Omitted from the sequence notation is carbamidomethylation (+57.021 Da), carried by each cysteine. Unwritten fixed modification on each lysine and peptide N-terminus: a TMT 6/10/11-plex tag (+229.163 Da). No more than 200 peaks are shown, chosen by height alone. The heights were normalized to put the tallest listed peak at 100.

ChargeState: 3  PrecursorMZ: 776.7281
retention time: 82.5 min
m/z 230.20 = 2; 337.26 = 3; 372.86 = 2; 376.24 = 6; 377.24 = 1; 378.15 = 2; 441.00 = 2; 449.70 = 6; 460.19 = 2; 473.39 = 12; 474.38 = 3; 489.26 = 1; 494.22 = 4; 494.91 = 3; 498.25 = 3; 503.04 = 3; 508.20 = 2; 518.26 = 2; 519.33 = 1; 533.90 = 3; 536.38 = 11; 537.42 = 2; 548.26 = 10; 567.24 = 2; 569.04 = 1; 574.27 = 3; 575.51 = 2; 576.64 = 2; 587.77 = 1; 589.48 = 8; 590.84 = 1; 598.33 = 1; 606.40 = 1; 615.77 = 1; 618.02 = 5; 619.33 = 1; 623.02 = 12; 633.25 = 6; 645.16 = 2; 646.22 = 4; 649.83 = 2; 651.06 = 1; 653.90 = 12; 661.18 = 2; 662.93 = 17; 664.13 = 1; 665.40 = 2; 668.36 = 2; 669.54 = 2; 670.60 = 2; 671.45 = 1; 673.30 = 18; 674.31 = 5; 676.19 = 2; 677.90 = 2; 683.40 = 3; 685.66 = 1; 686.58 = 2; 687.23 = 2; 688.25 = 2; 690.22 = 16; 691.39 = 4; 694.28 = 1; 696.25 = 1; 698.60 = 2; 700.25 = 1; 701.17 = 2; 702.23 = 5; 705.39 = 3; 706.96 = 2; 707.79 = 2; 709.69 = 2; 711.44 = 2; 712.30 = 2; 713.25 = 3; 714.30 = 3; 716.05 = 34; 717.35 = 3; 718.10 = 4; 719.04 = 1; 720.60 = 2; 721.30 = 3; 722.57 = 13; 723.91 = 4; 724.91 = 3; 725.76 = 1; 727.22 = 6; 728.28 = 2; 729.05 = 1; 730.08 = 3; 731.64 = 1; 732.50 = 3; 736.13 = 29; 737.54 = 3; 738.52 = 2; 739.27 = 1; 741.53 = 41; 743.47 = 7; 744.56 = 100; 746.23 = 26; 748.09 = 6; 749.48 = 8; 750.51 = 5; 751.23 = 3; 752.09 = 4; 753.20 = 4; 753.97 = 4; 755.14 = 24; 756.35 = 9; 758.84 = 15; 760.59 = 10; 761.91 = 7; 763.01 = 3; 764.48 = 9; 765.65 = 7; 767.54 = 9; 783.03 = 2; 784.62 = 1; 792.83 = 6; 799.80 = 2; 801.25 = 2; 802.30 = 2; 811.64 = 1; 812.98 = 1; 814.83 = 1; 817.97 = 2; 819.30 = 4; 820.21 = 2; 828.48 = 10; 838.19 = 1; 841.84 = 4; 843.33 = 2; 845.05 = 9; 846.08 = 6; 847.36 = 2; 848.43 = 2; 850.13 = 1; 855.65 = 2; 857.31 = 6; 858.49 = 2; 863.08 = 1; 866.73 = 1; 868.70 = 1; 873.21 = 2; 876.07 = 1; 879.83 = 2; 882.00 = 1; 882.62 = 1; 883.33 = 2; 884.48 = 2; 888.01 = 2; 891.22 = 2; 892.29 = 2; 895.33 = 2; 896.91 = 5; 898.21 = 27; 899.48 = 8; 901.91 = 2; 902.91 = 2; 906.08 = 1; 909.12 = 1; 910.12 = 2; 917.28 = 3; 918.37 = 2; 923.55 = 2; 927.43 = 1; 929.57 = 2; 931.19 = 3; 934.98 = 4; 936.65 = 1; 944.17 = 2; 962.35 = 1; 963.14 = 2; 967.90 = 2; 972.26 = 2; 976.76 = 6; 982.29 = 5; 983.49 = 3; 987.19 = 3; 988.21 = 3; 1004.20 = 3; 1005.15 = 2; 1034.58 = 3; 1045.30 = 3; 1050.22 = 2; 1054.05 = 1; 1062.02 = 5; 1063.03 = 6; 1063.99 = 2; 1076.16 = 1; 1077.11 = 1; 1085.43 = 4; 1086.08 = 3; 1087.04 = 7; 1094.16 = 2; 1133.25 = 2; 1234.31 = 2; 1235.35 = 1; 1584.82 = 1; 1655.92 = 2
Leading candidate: TEGEHDPVTEFIAHCK
Confidence: high
Modifications: only the fixed ones
Explained intensity: 32%
Bond coverage: 10 of 15
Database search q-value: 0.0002
Protein: Negative elongation factor C/D (NELFCD, Q8IXH7)
Protein's organism: Homo sapiens
Neutral mass: 2327.162 Da
Order not fixed by the main ion series: T1-E2, G3-E4, H5-D6, P7-V8, T9-E10
Explained peaks: 376.24 y1; 377.24 y1 isotope; 536.38 y2; 537.42 y2 isotope; 548.26 b8++; 646.22 b4; 653.90 b10-H2O++; 662.93 b10++; 673.30 y3; 674.31 y3 isotope; 716.05 y10++; 736.13 b11++; 744.56 y4; 764.48 y11-H2O++; 828.48 b13++; 896.91 b14++; 898.21 b6 or y13-NH3++; 934.98 y14++

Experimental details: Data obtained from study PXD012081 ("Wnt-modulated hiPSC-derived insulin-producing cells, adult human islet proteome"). The material is from Homo sapiens. Sample details: run type: fraction series; material: hiPSC-derived pancreatic endocrine cells and adult pancreatic islets (mixed in TMT pool); extract: basic pH reversed-phase peptide fraction. The enzyme used for digestion was trypsin. The mass spectrometer used was Orbitrap Fusion, with CID as the fragmentation method. Fragment tolerance: 0.5 m/z.